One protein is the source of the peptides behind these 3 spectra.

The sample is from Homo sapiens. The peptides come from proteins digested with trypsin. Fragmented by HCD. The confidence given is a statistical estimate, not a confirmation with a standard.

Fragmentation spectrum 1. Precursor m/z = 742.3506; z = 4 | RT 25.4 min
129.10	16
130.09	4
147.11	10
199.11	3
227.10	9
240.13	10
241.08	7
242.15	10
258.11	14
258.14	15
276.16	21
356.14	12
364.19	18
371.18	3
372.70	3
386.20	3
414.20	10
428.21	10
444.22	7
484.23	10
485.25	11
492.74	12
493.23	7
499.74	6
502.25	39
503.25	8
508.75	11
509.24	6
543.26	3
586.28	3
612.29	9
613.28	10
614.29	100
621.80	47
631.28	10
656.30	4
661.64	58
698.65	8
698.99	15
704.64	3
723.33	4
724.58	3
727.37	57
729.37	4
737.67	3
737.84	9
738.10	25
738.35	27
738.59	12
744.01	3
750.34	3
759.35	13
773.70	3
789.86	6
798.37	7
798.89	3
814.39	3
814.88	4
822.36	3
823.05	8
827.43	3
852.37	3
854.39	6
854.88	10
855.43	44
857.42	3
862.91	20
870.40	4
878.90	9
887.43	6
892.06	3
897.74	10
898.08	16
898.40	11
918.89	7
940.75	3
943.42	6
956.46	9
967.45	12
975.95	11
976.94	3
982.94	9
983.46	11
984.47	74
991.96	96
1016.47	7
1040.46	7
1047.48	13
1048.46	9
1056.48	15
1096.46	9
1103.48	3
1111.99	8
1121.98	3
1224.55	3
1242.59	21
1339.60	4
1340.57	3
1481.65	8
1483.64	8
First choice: RQEAELQEPEEKQEPEEKQEPEEK 99%
Peak assignments: y1-H2O (129.10), y1-NH3 (130.09), y1 (147.11), EP-CO internal (199.11), EP internal (227.10), LQ internal (242.15), QE internal (258.11), y2-H2O (258.14), y2 (276.16), EPE internal (356.14), b6²⁺ (364.19), EKQ internal (386.20), b3 (414.20), b7²⁺ (428.21), y7²⁺ (444.22), b8-NH3²⁺ (484.23), b4 (485.25), b8²⁺ (492.74), y8-H2O²⁺ (499.74), y4 (502.25), y8²⁺ (508.75), y13³⁺ (543.26), y14³⁺ (586.28), y5-H2O (613.28), b5 (614.29), y10²⁺ (621.80), y5 (631.28), y16³⁺ (661.64), b6 (727.37), precursor-H2O⁴⁺ (737.84), precursor-NH3⁴⁺ (738.10), precursor-NH3⁴⁺ M+1 (738.35), y12²⁺ (750.34), y6 (759.35), b13-NH3²⁺ (789.86), y13²⁺ (814.39), b14-NH3²⁺ (854.39), b7 (855.43), b14²⁺ (862.91), y7-NH3 (870.40), y14²⁺ (878.90), y7 (887.43), b22³⁺ (897.74), b23³⁺ (940.75), y15²⁺ (943.42), b8-NH3 (967.45), b16²⁺ (975.95), y16-NH3²⁺ (983.46), b8 (984.47), y16²⁺ (991.96), y8 (1016.47), b17²⁺ (1040.46), y17-H2O²⁺ (1047.48), y17²⁺ (1056.48), y18-NH3²⁺ (1111.99), b20-NH3²⁺ (1224.55), y10 (1242.59), b11 (1339.60), y12-H2O (1481.65)

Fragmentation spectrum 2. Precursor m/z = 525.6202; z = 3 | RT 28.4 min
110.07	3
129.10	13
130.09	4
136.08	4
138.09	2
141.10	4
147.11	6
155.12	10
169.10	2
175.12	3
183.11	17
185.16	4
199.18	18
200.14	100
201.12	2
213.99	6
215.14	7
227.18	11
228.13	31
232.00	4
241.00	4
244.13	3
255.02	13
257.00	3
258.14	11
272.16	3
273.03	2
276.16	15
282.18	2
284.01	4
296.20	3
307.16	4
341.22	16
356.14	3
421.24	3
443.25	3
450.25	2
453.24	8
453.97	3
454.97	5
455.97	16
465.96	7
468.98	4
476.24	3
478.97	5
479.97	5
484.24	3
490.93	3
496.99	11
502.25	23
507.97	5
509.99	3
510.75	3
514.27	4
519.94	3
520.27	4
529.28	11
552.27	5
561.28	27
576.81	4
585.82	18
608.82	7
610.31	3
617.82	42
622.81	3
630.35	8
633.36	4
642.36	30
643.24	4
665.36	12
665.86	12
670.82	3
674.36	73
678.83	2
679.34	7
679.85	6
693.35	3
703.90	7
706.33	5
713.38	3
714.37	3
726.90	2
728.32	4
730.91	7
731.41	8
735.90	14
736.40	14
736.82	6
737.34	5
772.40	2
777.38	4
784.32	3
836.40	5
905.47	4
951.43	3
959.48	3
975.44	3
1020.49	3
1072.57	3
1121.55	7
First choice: NLLLTDKM(+15.99)KPEEK 99%
Peak assignments: y1-H2O (129.10), y1-NH3 (130.09), y1 (147.11), LL-CO internal (199.18), a2 (200.14), LT internal (215.14), LL internal (227.18), b2 (228.13), DK internal (244.13), y2-H2O (258.14), y2 (276.16), y5-NH3²⁺ (307.16), b3 (341.22), PEE internal (356.14), y7-CH4SO²⁺ (421.24), LLTD internal (443.25), y7²⁺ (453.24), y4-H2O (484.24), y4 (502.25), y8²⁺ (510.75), precursor-NH3³⁺ (519.94), precursor-NH3³⁺ M+1 (520.27), y9-CH4SO²⁺ (529.28), y9-H2O²⁺ (552.27), y9²⁺ (561.28), y10-CH4SO²⁺ (585.82), y10-H2O²⁺ (608.82), y10²⁺ (617.82), y5 (630.35), y11-CH4SO²⁺ (642.36), y11-H2O²⁺ (665.36), y11-NH3²⁺ (665.86), y11²⁺ (674.36), y6-CH4SO (713.38), y12²⁺ (730.91), y12²⁺ M+1 (731.41), y6 (777.38), y7 (905.47), y8 (1020.49), y9 (1121.55)

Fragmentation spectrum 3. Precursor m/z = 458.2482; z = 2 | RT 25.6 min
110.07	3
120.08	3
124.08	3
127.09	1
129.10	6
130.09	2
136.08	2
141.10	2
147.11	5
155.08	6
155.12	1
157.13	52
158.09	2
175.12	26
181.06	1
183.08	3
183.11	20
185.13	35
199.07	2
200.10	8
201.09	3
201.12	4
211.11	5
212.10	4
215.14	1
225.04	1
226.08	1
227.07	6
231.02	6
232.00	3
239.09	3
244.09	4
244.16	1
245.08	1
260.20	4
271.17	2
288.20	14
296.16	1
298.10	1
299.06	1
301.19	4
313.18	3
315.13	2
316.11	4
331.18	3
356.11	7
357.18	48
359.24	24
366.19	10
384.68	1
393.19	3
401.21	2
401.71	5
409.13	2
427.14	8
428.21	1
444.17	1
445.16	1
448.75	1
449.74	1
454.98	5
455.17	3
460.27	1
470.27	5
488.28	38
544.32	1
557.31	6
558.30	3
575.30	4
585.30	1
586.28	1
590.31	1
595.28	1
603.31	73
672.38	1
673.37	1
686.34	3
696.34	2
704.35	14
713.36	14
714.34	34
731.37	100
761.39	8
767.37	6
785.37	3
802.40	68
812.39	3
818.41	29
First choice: LAQDEALR 99%
Peak assignments: a2 (157.13), y1-NH3 (158.09), y1 (175.12), EA-H2O internal (183.08), b2 (185.13), AQ internal (200.10), EA internal (201.09), DE-H2O internal (227.07), QD internal (244.09), DE internal (245.08), y2-NH3 (271.17), y2 (288.20), b3-NH3 (296.16), DEA-H2O internal (298.10), b3 (313.18), AQD internal (315.13), DEA internal (316.11), y6-H2O²⁺ (357.18), y3 (359.24), y6²⁺ (366.19), y7-NH3²⁺ (393.19), y7²⁺ (401.71), b4 (428.21), AQDE internal (444.17), precursor-NH3²⁺ (449.74), y4-H2O (470.27), y4 (488.28), y5-H2O (585.30), y5-NH3 (586.28), y5 (603.31), y6-H2O (713.36), y6-NH3 (714.34), y6 (731.37), y7-NH3 (785.37), y7 (802.40)

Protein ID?
Testis-specific serine kinase substrate (TSKS, Q9UJT2).

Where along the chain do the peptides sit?
RQEAELQEPEEKQEPEEKQEPEEK (238-261), LAQDEALR (521-528), NLLLTDKMKPEEK (531-543).

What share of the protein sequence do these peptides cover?
Of 592 residues, they cover 45 (8%).